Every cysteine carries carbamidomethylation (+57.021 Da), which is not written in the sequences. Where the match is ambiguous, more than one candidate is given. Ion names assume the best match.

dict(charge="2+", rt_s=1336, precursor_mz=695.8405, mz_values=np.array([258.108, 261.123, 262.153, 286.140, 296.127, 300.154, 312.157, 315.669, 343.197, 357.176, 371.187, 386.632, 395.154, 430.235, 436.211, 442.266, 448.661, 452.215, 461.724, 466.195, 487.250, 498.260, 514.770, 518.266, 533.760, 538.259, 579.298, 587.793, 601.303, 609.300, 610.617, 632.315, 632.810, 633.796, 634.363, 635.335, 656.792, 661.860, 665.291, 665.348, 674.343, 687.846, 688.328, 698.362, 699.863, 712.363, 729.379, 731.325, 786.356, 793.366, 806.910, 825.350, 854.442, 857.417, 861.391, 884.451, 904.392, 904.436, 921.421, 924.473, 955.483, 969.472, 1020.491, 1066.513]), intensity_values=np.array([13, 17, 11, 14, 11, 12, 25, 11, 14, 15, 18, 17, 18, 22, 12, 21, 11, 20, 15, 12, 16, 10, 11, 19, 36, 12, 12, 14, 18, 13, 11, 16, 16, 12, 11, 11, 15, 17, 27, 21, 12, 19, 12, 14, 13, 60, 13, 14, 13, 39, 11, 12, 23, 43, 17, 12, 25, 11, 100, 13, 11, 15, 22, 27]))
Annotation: 262.15 -> y2 +SR, 518.27 -> y5 +ANA, 665.29 -> y6 +M[Oxidation], 793.37 -> y7 +Q, 921.42 -> y8 +Q, 1020.49 -> y9 +V, 300.15 -> b3 +IAD, 371.19 -> b4 +A, 601.30 -> y6-64, 857.42 -> y8-64, 904.39 -> y8-17, 452.22 -> y8-18^2, 343.20 -> a4, 258.11 -> internal-ADA, 286.14 -> internal-DAV, 357.18 -> internal-ADAV
Suggested sequence: IADAVQQM[Oxidation]ANASR [very high]
Modifications: oxidation on M8 | Monoisotopic mass: 1389.6671 Da | Precursor neutral mass: 1389.666 Da | Residues whose order the peaks leave open: I1-D3, A9-A11, S12-R13

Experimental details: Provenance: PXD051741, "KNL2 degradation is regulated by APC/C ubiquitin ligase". The material is from Arabidopsis thaliana. Sample details: extract: IgG bead affinity purification, in-gel tryptic digest. The protein sample was treated with trypsin for digestion. Run on maXis.